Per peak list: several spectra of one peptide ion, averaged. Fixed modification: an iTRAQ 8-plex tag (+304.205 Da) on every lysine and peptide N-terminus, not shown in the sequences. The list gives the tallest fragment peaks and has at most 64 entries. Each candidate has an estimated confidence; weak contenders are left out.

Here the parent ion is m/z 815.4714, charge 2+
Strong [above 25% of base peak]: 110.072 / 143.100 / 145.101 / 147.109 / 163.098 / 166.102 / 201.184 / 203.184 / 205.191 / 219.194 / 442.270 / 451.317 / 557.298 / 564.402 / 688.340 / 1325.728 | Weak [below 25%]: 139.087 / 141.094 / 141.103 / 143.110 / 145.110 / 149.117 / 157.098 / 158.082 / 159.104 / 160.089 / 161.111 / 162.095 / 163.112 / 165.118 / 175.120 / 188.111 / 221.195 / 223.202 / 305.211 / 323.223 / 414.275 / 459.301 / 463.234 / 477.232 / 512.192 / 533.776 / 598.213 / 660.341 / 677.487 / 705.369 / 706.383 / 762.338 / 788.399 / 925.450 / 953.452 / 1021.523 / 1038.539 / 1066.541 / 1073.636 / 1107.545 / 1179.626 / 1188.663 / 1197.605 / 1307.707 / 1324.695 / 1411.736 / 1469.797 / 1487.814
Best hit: HDMQHLLK
Conf.: 99%
Alternative assignments: none
Modified residues: only the fixed ones
Elemental formula: C58[13C]14H120N20[15N]2O18S
Intensity explained: 35%
Cleavages seen: 6 of 7
Protein's organism: Escherichia coli
Residues the ladder does not order: Q4-H5
Peak assignments:
imm(H) 110.072
whole tag 305.211
a1 414.275
b1 442.270
y1 451.317
b5^2 477.232
int DMQH 512.192
b6^2 533.776
b2 557.298
y2 564.402
a3 660.341
y3 677.487
b3 688.340
a5 925.450
b5 953.452
a6 1038.539
b6 1066.541
y6 1073.636
b7 1179.626
y7 1188.663

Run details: In terms of species, the sample is from Escherichia coli. The spectra were recorded with HCD fragmentation.